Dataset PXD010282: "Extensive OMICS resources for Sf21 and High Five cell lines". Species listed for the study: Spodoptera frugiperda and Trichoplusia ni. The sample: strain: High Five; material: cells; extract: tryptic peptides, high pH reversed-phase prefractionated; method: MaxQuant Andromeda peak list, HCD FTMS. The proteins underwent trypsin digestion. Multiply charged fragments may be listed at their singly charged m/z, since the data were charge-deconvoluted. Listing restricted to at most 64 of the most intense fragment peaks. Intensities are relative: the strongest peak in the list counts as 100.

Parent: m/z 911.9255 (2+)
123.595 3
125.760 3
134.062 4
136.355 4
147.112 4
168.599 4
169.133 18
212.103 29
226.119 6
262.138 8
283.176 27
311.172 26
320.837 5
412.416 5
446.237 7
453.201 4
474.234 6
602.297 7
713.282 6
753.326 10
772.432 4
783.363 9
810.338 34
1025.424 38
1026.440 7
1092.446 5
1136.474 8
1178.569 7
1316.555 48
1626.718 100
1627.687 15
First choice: PVPGGVYQSQGPSC[Carbamidomethyl]FDK
Confidence in the match: very likely
Calculated monoisotopic mass: 1821.8356 Da; Bond coverage: 7 of 16; Neutral mass: 1821.836 Da; Order not shown by the fragments: P1-V2, P3-V6, Y7-Q8, S9-Q10, P12-F15
Peaks accounted for: y1 (147.11), a2 (169.13), int PGG (212.10), y2 (262.14), int VPGG (311.17), int PGGVY (474.23), y6 (753.33), y7 (810.34), y9 (1025.42), y10-NH3 (1136.47), y11 (1316.56), y15 (1626.72)